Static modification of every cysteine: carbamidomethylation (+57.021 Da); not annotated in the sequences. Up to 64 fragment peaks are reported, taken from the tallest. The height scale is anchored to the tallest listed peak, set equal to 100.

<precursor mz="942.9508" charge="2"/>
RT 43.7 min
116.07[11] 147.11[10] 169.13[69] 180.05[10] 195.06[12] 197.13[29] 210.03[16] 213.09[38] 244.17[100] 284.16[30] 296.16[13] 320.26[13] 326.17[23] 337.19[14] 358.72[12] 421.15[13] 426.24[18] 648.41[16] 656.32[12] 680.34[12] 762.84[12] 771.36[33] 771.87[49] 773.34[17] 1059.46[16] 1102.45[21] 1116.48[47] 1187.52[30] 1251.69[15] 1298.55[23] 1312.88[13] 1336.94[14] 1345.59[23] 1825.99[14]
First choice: ETLPVSAAGSQANENGDPK [90%]
Modified residues: none
Matched intensity: 54%
Cleavages seen: 8 of 18
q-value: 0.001
Fragment ions:
y1 147.11
b2-H2O 213.09
y2 244.17
b3-H2O 326.17
internal-PVSAA 426.24
b7-H2O 680.34
y16-NH3^2 762.84
y16^2 771.36
y16^2 iso1 771.87
y7 773.34
y10 1059.46
y11 1116.48
y12 1187.52
y14 1345.59

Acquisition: Sample from Marchantia polymorpha. Protease used: trypsin. The instrument was Q Exactive, and the fragmentation method was HCD.